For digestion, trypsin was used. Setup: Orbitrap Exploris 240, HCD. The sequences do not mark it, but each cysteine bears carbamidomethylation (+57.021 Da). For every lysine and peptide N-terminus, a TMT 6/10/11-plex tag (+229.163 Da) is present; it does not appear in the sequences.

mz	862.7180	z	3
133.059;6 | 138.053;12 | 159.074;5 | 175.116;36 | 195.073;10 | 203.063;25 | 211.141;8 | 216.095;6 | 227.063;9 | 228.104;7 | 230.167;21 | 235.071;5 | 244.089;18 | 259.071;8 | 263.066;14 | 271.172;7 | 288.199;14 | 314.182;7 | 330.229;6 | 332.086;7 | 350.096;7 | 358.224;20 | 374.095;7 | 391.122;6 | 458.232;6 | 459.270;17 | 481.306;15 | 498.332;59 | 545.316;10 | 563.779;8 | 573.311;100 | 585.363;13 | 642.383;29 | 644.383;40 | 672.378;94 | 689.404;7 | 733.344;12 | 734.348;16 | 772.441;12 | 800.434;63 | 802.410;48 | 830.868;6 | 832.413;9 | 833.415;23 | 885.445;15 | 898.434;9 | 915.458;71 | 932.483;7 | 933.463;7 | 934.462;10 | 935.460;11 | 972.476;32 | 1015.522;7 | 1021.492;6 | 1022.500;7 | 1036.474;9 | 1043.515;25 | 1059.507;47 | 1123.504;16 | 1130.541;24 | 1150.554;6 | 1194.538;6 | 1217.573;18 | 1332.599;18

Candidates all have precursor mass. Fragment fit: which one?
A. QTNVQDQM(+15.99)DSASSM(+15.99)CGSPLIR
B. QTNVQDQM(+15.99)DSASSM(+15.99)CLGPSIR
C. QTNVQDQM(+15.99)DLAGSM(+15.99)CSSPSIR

It is A, QTNVQDQM(+15.99)DSASSM(+15.99)CGSPLIR. b and y ions matched to peaks: 16 for A, 14 for B and 9 for C.

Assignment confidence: near certain
Identified fragments:
573.31 b3
672.38 b4
915.46 b6
800.43 b5
498.33 y4
802.41 y7
1059.51 y10-CH4SO
644.38 a4
175.12 y1
972.48 y9-CH4SO
642.38 y6
1043.52 b7
203.06 int(DS)
1130.54 y11-CH4SO
230.17 tag ion
358.22 b1
1332.60 y13-CH4SO
1217.57 y12-CH4SO
244.09 int(QD)
459.27 b2
1123.50 y10
885.45 y8-CH4SO
481.31 y4-NH3
263.07 int(M(+15.99)D)
288.20 y2
585.36 y5
772.44 a5
545.32 a3
1036.47 y9
898.43 b6-NH3
211.14 int(PL)
1015.52 a7
332.09 int(M(+15.99)DS-H2O)
271.17 y2-NH3
350.10 int(M(+15.99)DS)
391.12 int(DQM(+15.99))
330.23 a1
216.10 int(TN)
1194.54 y11
159.07 int(SA)
235.07 int(SM(+15.99))